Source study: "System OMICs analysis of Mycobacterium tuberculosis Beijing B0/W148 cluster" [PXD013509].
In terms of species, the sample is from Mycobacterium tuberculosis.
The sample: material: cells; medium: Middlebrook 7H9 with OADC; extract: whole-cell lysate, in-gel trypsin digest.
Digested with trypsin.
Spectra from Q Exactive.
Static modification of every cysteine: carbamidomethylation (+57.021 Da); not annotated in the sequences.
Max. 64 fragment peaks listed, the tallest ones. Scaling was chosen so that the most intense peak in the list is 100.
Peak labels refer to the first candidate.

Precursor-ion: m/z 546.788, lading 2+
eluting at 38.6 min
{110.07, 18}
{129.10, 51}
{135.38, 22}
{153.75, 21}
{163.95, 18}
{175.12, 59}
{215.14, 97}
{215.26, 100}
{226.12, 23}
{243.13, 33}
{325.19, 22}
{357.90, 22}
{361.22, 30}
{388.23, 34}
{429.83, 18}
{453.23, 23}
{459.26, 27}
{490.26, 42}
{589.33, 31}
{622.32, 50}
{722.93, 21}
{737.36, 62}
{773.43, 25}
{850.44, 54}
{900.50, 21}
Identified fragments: y1 (175.12); y4 (388.23); y5 (459.26); y6 (622.32); y7 (737.36); y8 (850.44); b2 (243.13); b4-H2O (453.23); a2 (215.14)
Shortlist: {"ELLDYAGGVR": "very high, 99%"}
Modifications: none
Elemental formula: C48H77N13O16
Bond coverage: 6 of 9
Protein: NADH-quinone oxidoreductase subunit F (nuoF, P9WIV7)
Protein positions: 275-284
Observed mass: 1091.561 Da